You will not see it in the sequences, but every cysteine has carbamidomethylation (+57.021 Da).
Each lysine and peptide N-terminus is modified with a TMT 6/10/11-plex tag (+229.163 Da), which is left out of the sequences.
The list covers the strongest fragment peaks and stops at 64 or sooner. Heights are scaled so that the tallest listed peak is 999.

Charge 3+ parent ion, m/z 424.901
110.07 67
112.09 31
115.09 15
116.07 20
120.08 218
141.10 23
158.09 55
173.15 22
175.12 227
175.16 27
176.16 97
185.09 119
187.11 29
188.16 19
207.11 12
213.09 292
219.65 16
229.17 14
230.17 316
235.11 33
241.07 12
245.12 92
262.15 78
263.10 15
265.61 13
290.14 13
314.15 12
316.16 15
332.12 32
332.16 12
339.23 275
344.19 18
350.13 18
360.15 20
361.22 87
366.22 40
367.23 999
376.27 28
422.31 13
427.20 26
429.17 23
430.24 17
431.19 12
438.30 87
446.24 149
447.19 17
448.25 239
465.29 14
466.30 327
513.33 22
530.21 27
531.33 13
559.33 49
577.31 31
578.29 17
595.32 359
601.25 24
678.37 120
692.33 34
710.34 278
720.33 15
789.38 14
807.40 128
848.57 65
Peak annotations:
b1 367.23
y5 595.32
b2 466.30
intact tag 230.17
internal PD 213.09
y6 710.34
a1 339.23
y4 448.25
y1 175.12
imm(F) 120.08
y7 807.40
b4 678.37
internal PD-28 185.09
y2-17 245.12
y3 361.22
a2 438.30
y2 262.15
imm(H) 110.07
y1-17 158.09
y6-18 692.33
internal FS 235.11
internal DFS-18 332.12
imm(R-17) 112.09
y5-18 577.31
internal SV 187.11
internal PDF 360.15
y3-17 344.19
internal DFS 350.13
y5-17 578.29
internal PDFS 447.19
y4-18 430.24
internal DF 263.10
y7-18 789.38
internal FS-28 207.11
Candidates:
1) HVPDFSVSR	confident
Monoisotopic mass: 1271.6825 Da | Backbone bonds with an ion: 8 of 8 | From protein: Signal peptidase complex subunit 3 (NEMVEDRAFT_v1g94933, A7RVL8) | Protein positions: 50-58 | Organism: Nematostella vectensis | Neutral mass: 1271.681 Da

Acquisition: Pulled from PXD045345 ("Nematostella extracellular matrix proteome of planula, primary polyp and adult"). Biological source: Nematostella vectensis. Protease: trypsin. Spectra from Q Exactive.